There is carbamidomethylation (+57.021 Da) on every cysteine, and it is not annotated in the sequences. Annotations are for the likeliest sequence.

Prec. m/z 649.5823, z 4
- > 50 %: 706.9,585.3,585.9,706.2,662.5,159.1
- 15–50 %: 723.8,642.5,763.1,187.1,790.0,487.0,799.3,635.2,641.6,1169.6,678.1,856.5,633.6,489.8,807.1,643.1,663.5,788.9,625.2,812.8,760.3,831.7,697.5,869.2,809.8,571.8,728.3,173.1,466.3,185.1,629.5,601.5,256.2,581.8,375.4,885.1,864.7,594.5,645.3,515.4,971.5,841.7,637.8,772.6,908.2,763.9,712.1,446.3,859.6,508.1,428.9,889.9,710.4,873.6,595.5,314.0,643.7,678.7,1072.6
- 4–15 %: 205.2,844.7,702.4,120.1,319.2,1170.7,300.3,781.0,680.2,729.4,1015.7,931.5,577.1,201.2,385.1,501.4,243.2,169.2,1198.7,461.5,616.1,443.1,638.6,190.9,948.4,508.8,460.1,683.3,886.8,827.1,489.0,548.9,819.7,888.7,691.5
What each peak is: 120.1 [immonium F], 159.1 [a2], 187.1 [b2], 319.2 [y3], 428.9 [y8++ or y12+++], 466.3 [y4], 585.3 [y11++], 642.5 [y12++], 662.5 [y6], 663.5 [y6 iso1], 678.1 [y13++], 706.2 [y14++], 728.3 [b7-H2O], 763.1 [y15++], 799.3 [y7], 812.8 [y16++ or b16++], 856.5 [y8], 869.2 [y17++], 971.5 [y9], 1072.6 [y10], 1169.6 [y11], 1170.7 [y11 iso1]
Match: SVEESDVILVIGANPTDGHPVFGSR
Confidence: almost certain
Molecular formula: C113H179N31O39
Mass error: +0.9 ppm
Backbone bonds with an ion: 14 of 24
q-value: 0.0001
Observed mass: 2594.300 Da
Stretches of unproven order: S1-V2, E3-I8, L9-V10, P20-V21, G23-R25

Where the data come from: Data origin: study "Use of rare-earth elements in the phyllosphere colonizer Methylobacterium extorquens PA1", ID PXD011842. Organism: Methylorubrum extorquens PA1. Sample conditions: strain: PA1; material: bacterial cells. The proteins had been digested by trypsin. These are HCD spectra acquired on Orbitrap Fusion. Fragment m/z values are accurate only to about 0.5.